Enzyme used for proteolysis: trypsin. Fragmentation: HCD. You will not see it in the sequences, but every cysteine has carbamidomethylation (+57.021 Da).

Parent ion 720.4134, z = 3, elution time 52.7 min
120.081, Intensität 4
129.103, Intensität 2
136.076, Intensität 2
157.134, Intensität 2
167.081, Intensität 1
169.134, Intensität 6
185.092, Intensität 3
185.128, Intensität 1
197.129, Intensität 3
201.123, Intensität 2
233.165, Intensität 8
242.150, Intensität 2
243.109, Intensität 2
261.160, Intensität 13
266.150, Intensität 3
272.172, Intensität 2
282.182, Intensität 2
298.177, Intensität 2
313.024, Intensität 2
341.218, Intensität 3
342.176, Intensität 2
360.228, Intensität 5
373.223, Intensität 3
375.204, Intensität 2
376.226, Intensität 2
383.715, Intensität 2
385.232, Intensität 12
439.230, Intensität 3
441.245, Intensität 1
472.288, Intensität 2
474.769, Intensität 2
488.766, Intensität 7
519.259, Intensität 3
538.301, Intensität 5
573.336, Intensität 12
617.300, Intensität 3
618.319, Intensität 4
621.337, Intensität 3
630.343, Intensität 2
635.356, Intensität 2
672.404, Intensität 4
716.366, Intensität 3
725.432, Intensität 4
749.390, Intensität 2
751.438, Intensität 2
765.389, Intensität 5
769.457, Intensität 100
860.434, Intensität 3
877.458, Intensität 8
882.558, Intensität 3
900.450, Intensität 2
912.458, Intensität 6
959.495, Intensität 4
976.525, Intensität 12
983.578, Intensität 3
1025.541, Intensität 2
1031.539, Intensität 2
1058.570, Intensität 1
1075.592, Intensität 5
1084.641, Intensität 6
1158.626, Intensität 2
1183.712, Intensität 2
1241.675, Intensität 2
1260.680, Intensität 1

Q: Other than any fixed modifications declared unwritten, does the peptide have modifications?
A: No.

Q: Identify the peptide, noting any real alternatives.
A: IFVFQNQVVTTIPVTVTPR (firm, 99%)

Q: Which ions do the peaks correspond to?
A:
120.081,imm. F
169.134,int(PV-CO)
197.129,int(PV)
201.123,int(VT)
233.165,a2
243.109,int(QN)
261.160,b2
272.172,y2
298.177,int(PVT)
342.176,int(NQV)
360.228,b3
373.223,y3
375.204,int(VFQ)
376.226,y7-H2O++
385.232,y7++
441.245,int(NQVV)
472.288,y4
573.336,y5
635.356,b5
672.404,y6
769.457,y7
860.434,b7-NH3
877.458,b7
959.495,b8-NH3
976.525,b8
1058.570,b9-NH3
1075.592,b9
1084.641,y10
1158.626,b10-H2O
1183.712,y11

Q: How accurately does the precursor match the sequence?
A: The error is +1.5 ppm relative to the theoretical m/z of 720.4123.

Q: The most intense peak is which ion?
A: m/z 769.457 represents y7, namely the last 7 residues (PVTVTPR), charge 1+.